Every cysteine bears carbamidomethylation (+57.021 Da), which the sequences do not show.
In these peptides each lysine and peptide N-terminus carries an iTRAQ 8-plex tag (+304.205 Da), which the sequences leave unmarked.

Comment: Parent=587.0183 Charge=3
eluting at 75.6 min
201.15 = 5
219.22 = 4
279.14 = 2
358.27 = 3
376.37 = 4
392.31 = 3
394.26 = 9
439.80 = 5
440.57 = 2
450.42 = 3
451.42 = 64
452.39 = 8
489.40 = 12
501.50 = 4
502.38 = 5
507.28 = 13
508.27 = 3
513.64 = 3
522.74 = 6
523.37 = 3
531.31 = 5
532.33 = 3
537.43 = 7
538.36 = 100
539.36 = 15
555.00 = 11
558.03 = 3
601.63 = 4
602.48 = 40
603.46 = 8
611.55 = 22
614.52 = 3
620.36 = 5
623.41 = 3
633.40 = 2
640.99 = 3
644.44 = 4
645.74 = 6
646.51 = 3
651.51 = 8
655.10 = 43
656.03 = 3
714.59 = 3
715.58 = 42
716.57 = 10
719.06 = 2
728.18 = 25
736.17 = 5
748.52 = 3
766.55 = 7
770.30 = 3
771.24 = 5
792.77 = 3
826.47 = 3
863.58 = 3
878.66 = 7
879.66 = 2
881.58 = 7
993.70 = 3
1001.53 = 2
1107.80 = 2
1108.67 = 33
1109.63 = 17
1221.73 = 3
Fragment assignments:
mz,ion
451.42,y1
538.36,y2
651.51,y3
766.55,y4
881.58,y5
376.37,b1
489.40,b2
602.48,b3
715.58,b4
878.66,b5
993.70,b6
1108.67,b7
555.00,b7^2
1221.73,b8
611.55,b8^2
655.10,b9^2
748.52,y4-18
863.58,y5-18
452.39,y1 M+1
539.36,y2 M+1
603.46,b3 M+1
716.57,b4 M+1
879.66,b5 M+1
1109.63,b7 M+1
Top hit: ALIIYDDLSK - 99%
Mods: only the fixed ones; Formula: C67[13C]14H135N17[15N]2O23; Theoretical neutral mass: 1758.0389 Da; Mass error: -3.3 ppm; Bond coverage: 9 of 9; Measured neutral mass: 1758.033 Da; Cleavage: one end was not made by the enzyme; Stretches of unproven order: none

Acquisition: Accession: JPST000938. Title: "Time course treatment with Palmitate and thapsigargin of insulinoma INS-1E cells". Origin (species): Rattus rattus. Recorded for this sample: material: INS-1E insulinoma cells; strain: INS-1E. Digestion was done with trypsin. Instrument = LTQ Orbitrap Velos; fragmentation = CID. Low-resolution MS/MS; allow 0.5 m/z on fragment masses.